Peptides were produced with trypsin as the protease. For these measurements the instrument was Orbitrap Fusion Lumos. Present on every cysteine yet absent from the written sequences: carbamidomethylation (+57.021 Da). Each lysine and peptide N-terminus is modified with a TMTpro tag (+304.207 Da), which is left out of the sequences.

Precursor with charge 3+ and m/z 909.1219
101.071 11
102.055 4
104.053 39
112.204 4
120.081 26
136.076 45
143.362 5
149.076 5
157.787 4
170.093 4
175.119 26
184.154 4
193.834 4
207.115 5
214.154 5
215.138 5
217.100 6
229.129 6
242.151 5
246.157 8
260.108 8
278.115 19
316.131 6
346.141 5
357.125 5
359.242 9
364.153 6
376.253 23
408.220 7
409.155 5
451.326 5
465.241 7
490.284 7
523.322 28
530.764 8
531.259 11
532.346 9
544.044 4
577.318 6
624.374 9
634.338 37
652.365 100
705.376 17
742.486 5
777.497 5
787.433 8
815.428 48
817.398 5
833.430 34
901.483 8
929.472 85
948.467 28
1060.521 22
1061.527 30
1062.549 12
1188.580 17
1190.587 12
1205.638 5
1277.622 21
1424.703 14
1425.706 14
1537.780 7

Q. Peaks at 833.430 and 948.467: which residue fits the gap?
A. The gap equals 115.037 and corresponds to aspartate (D), which has a residue mass of 115.027.

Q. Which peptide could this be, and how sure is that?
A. AFEYNMQIFSELDQAGSMLAR, 0.99

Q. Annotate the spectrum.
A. {"101.071": "Imm-Q", "102.055": "Imm-E", "104.053": "Imm-M", "120.081": "Imm-F", "136.076": "Imm-Y", "175.119": "y1", "214.154": "internal QI-CO", "229.129": "y2-NH3", "242.151": "internal QI", "246.157": "y2", "260.108": "internal MQ", "278.115": "internal YN", "346.141": "internal FSE-H2O", "359.242": "y3", "364.153": "internal FSE", "376.253": "b1", "408.220": "y8-H2O++", "409.155": "internal YNM", "490.284": "y4", "523.322": "b2", "577.318": "y5", "624.374": "a3", "634.338": "y6", "652.365": "b3", "705.376": "y7", "787.433": "a4", "815.428": "b4", "833.430": "y8", "901.483": "a5", "929.472": "b5", "948.467": "y9", "1060.521": "b6", "1188.580": "b7", "1190.587": "y11", "1277.622": "y12", "1424.703": "y13", "1425.706": "y13 iso1", "1537.780": "y14"}